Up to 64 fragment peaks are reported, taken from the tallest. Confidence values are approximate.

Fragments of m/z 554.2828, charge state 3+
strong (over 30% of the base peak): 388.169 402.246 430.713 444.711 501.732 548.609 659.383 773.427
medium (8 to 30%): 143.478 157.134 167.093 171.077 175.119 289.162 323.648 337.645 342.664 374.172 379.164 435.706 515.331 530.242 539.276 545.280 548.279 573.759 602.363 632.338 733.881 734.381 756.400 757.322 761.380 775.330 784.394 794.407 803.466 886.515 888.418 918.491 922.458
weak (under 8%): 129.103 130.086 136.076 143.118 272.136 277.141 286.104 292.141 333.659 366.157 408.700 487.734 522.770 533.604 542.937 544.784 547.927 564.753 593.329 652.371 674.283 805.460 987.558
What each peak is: 175.119 (y1 +R) | 289.162 (y2 +N) | 402.246 (y3 +L) | 515.331 (y4 +I) | 602.363 (y5 +S) | 659.383 (y6 +G) | 773.427 (y7 +N) | 886.515 (y8 +L) | 987.558 (y9 +T) | 733.881 (y12(2+) +RYC(cam)) | 674.283 (b4) | 337.645 (b4(2+)) | 775.330 (b5 +T) | 388.169 (b5(2+)) | 888.418 (b6 +L) | 444.711 (b6(2+)) | 501.732 (b7(2+) +N) | 530.242 (b8(2+) +G) | 573.759 (b9(2+) +S) | 272.136 (y2-NH3) | 756.400 (y7-NH3) | 757.322 (b5-H2O) | 379.164 (b5-H2O(2+)) | 435.706 (b6-H2O(2+)) | 564.753 (b9-H2O(2+)) | 167.093 (a1) | 548.279 (precursor-H2O(3+)) | 548.609 (precursor-NH3(3+)) | 136.076 (imm Y) | 734.381 (y12(2+)+i)
Call: (cam)-HRYC(cam)TLNGSILNR
ID confidence: medium
Alternatives: H(cam)RYC(cam)TLNGSILNR (very low)
Organism: Caenorhabditis elegans
Observed mass: 1659.827 Da

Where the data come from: The sample originates from Caenorhabditis elegans. Experimental condition: treatment: BS3 cross-linking; dose: 0.5 mM BS3; extract: in-gel trypsin digest of cross-linked bands. Enzymatic digestion was performed using trypsin. For these measurements the instrument was Orbitrap Ascend.